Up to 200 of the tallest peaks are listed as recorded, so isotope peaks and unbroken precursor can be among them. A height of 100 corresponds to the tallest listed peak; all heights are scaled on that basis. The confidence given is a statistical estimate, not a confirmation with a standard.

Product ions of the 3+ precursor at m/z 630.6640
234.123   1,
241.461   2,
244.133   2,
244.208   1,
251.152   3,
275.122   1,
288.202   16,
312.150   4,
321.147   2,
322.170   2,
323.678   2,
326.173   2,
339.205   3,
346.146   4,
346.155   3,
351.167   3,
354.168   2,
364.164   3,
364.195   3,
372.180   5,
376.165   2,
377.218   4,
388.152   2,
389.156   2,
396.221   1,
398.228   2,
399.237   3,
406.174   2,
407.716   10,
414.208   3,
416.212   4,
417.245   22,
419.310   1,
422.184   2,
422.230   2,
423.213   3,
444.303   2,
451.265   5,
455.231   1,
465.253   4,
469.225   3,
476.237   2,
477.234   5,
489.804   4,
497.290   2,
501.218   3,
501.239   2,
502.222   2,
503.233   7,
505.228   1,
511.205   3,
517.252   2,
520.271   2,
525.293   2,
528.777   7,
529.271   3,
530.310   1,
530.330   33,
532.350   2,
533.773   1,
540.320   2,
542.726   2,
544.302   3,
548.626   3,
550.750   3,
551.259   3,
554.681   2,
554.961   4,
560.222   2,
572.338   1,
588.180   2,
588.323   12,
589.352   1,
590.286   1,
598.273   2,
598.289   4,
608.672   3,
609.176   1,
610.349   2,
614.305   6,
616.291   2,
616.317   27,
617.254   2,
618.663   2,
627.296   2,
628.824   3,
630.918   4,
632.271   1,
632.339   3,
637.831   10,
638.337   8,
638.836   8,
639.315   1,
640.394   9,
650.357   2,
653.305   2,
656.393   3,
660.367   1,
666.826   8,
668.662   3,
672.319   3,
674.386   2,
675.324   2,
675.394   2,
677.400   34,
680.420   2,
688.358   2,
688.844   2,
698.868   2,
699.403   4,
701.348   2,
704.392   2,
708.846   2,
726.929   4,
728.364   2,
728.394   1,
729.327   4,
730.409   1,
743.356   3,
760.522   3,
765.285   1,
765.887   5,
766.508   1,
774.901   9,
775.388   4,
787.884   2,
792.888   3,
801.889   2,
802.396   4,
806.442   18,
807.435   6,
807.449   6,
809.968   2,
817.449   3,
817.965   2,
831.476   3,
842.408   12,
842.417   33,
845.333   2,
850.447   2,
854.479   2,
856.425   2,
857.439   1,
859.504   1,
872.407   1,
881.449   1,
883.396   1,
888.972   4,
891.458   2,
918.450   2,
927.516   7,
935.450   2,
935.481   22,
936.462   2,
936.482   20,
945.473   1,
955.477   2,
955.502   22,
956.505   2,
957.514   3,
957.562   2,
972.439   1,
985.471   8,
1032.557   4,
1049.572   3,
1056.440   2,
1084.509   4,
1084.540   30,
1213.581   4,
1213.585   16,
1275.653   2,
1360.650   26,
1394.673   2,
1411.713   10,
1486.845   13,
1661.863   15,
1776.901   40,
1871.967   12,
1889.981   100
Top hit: LDIHHPEIEEFLEIR (confidence 0.99)
Molecular formula: C86H132N22O26
Calculated monoisotopic mass: 1888.9683 Da
Precursor mass error: +1.0 ppm
Intensity explained: 60%
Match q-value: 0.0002
Protein match: Ribonucleoside-diphosphate reductase (CCNA_03607, A0A0H3CC10)
Measured neutral mass: 1888.970 Da
Termini: one end was not made by the enzyme
Residues the ladder does not order: P6-E7, I14-R15
Ions assigned: 288.202 is y2, 417.245 is y3, 530.330 is y4, 677.400 is y5, 339.205 is y5²⁺, 806.442 is y6, 935.481 is y7, 637.831 is y10²⁺, 1411.713 is y11, 774.901 is y12²⁺, 1661.863 is y13, 1776.901 is y14, 616.317 is b5, 842.417 is b7, 955.502 is b8, 1084.540 is b9, 1213.585 is b10, 1360.650 is b11, 801.889 is b13²⁺, 399.237 is y3-H2O, 660.367 is y5-NH3, 918.450 is y7-NH3, 628.824 is y10-H2O²⁺, 1394.673 is y11-NH3, 765.887 is y12-H2O²⁺, 533.773 is b9-H2O²⁺, 598.289 is b10-H2O²⁺, 728.364 is b12-H2O²⁺, 792.888 is b13-H2O²⁺, 588.323 is a5, 1889.981 is parent, 251.152 is internal IH, 372.180 is internal HHP, 501.218 is internal HHPE, 503.233 is internal DIHH, 598.273 is internal PEIEE, 638.337 is y10²⁺ isotope, 638.836 is y10²⁺ 2nd isotope, 807.449 is y6 isotope, 936.482 is y7 isotope, 956.505 is b8 isotope

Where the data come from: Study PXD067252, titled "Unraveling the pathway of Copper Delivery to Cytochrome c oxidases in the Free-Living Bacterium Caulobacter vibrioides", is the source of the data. Sample from Caulobacter vibrioides NA1000. Conditions of this sample: strain: NA1000; material: whole cells. The peptides result from digestion with trypsin. The mass spectrometer used for acquisition was timsTOF Pro.